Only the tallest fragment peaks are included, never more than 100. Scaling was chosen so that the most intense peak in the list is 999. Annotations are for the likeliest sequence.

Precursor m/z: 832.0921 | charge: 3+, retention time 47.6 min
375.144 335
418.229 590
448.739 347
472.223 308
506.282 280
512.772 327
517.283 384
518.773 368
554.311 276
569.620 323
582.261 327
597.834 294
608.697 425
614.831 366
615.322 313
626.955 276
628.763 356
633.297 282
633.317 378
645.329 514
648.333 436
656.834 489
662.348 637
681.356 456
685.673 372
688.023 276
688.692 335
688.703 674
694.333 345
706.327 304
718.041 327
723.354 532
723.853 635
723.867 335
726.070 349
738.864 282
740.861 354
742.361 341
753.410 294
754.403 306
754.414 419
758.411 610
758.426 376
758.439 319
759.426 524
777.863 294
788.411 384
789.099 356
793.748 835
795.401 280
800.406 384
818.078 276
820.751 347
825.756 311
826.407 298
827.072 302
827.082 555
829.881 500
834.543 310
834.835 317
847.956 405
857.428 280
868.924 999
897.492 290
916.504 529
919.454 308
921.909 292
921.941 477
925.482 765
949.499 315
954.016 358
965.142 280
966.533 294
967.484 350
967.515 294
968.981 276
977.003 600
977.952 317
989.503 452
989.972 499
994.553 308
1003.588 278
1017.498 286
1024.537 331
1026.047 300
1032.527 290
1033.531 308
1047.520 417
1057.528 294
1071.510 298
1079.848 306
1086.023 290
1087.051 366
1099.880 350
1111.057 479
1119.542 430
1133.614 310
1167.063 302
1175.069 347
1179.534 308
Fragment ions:
y4	517.283
y5 +Q	645.329
y6 +L	758.411
y8 +VH	994.553
y9^2 +L	554.311
y10^2 +S	597.834
y11^2 +E	662.348
y17^2	1032.527
y20^3 +ISD	793.748
b8^2	472.223
b12^2	694.333
b14^2 +LV	800.406
b15^2 +H	868.924
b16^2 +L	925.482
b17^2 +Q	989.503
b13-17^2	742.361
precursor-17^3	826.407
Peptide matches:
1. DISDQRDLLDESLVHLQNQQK, probability 0.98
Mods: none
Formula: C104H172N32O39
Theoretical neutral mass: 2493.2459 Da
Bonds covered: 11 of 20
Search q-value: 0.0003

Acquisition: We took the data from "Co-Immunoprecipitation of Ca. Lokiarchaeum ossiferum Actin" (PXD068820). Derived from Candidatus Lokiarchaeum ossiferum. Sample conditions: material: formaldehyde-crosslinked cell lysate; treatment: anti-Lokiactin antibody pull-down; extract: immunoprecipitation, on-bead digest. Protease used: trypsin. What were the spectra measured on? timsTOF HT.